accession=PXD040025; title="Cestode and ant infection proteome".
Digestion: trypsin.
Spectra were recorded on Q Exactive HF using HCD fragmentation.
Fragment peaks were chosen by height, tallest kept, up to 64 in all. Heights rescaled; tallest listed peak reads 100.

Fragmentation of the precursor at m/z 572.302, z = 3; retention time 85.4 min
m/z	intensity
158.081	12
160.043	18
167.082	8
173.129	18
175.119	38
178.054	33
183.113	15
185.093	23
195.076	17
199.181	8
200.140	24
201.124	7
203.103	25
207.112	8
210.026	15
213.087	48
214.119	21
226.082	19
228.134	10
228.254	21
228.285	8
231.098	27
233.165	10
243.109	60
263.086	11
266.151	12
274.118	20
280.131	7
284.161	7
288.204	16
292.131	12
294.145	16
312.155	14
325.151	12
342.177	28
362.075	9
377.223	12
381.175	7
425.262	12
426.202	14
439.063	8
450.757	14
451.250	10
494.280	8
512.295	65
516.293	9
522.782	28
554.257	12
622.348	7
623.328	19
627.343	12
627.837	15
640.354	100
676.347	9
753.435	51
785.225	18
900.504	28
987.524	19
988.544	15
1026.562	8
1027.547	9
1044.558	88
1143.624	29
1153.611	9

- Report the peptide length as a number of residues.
  15 amino acid residues.

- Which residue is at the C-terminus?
  That is arginine (R).

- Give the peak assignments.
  [(175.119, "y1"), (288.204, "y2"), (425.262, "y3"), (512.295, "y4"), (640.354, "y5"), (753.435, "y6"), (377.223, "y6 2+"), (900.504, "y7"), (450.757, "y7 2+"), (987.524, "y8"), (494.280, "y8 2+"), (1044.558, "y9"), (522.782, "y9 2+"), (1143.624, "y10"), (231.098, "b2"), (622.348, "y5-H2O"), (623.328, "y5-NH3"), (1026.562, "y9-H2O"), (1027.547, "y9-NH3"), (627.343, "y11-H2O 2+"), (627.837, "y11-NH3 2+"), (213.087, "b2-H2O"), (312.155, "b3-H2O"), (426.202, "b4-H2O"), (554.257, "b5-H2O"), (203.103, "a2"), (173.129, "int(TV-CO)"), (183.113, "int(TV-H2O)"), (200.140, "int(QV-CO)"), (201.124, "int(TV)"), (214.119, "int(VN)"), (228.134, "int(QV)"), (243.109, "int(NQ)"), (274.118, "int(GSF-H2O)"), (292.131, "int(GSF)"), (342.177, "int(VNQ)")]

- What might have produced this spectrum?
  ETVNQVGSFIQSHLR [confident, 99%]